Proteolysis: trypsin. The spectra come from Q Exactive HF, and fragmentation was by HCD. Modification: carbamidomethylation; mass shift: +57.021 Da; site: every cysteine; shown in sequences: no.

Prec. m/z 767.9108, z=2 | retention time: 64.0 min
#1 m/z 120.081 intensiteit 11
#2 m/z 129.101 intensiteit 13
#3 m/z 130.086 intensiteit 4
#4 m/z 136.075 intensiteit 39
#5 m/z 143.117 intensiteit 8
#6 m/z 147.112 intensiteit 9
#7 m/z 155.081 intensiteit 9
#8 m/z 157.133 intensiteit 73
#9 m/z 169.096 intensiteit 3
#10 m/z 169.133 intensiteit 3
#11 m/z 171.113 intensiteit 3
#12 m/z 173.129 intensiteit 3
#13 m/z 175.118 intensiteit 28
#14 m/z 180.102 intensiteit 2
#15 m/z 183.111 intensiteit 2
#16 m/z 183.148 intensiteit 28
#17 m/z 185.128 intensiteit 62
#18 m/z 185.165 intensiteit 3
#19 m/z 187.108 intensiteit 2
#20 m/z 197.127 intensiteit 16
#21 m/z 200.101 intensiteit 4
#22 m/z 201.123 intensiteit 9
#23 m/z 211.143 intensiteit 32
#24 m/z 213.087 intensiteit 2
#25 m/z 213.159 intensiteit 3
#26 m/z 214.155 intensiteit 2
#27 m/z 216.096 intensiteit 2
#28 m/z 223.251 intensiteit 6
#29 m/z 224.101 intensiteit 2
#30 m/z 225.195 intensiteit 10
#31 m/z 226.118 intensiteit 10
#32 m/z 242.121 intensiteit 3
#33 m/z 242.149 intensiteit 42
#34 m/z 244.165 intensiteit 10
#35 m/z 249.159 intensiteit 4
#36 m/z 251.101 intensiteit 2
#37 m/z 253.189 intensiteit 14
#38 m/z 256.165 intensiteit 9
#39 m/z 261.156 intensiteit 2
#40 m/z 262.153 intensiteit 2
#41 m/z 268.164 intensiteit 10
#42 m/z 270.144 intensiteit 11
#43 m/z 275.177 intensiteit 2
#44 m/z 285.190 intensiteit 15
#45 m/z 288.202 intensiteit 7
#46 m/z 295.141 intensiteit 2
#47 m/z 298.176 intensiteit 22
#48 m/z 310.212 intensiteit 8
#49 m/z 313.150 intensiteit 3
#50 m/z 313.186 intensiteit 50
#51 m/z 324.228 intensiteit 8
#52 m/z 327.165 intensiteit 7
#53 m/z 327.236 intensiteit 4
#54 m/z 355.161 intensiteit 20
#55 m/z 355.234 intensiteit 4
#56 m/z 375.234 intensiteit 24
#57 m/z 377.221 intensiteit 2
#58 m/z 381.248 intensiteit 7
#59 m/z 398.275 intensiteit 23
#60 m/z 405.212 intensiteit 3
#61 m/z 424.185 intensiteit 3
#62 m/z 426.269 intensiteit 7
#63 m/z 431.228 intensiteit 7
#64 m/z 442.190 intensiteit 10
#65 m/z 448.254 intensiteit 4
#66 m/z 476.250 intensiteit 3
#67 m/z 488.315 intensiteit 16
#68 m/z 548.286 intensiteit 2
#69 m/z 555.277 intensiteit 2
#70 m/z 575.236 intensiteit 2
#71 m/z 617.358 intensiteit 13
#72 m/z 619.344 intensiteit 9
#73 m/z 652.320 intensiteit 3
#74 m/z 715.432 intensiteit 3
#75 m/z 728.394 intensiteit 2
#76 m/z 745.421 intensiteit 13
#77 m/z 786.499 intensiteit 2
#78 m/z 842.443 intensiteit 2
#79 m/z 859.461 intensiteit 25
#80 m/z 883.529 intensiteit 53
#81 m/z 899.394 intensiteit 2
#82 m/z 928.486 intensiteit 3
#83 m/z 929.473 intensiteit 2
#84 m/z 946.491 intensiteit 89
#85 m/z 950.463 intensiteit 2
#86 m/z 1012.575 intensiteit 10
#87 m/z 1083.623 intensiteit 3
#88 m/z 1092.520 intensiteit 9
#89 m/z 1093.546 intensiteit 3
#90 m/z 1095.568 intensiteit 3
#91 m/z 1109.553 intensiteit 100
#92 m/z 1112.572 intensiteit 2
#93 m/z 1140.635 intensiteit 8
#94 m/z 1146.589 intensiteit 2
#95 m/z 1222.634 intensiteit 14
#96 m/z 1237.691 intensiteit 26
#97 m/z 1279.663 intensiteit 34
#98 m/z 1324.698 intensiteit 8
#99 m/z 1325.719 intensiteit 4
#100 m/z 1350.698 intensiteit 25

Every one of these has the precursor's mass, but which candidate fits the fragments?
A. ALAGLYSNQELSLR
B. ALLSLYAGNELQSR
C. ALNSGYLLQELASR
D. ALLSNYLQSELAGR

A fits best. Per candidate, the matched b and y ions number 17 for A, 4 for B, 4 for C and 3 for D.

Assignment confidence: high, 99%
Fragment ions: 1109.553 (y9); 946.491 (y8); 157.133 (a2); 185.128 (b2); 313.186 (b4); 242.149 (LAG internal); 136.075 (Imm-Y); 1279.663 (y11); 175.118 (y1); 859.461 (y7); 1350.698 (y12); 375.234 (y3); 398.275 (a5); 488.315 (y4); 285.190 (a4); 1222.634 (y10); 745.421 (y6); 617.358 (y5); 1092.520 (y9-NH3); 256.165 (b3); 201.123 (LS internal); 143.117 (GL-CO internal); 288.202 (y2); 426.269 (b5); 355.234 (LAGL internal); 171.113 (GL internal); 928.486 (y8-H2O); 173.129 (LS-CO internal); 405.212 (AGLY internal); 929.473 (y8-NH3); 183.111 (LS-H2O internal); 251.101 (YS internal); 728.394 (y6-NH3); 555.277 (y9++)